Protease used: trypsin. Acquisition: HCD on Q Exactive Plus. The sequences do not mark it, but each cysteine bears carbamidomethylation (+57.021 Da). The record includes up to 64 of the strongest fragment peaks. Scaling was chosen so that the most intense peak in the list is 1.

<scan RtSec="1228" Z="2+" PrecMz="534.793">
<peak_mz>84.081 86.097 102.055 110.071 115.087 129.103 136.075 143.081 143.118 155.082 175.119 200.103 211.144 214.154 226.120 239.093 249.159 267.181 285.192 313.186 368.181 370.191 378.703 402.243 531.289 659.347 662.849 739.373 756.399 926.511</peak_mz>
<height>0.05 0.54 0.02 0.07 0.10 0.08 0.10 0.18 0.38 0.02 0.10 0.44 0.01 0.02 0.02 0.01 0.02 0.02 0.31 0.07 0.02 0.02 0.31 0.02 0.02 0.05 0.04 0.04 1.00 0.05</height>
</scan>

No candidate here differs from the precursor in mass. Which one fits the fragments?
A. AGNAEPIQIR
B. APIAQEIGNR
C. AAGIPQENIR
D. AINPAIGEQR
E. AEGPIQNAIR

C fits best. b and y ions that find a matching peak: 1 for A, 1 for B, 10 for C, 1 for D and 1 for E.

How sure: firm
Explained peaks:
  86.097 imm(L/I)
  102.055 imm(E)
  115.087 a(2)
  143.081 b(2)
  175.119 y(1)
  200.103 b(3)
  211.144 internal IP
  226.120 internal PQ
  285.192 a(4)
  313.186 b(4)
  370.191 y(6)-NH3++
  378.703 y(6)++
  402.243 y(3)
  531.289 y(4)
  659.347 y(5)
  739.373 y(6)-NH3
  756.399 y(6)
  926.511 y(8)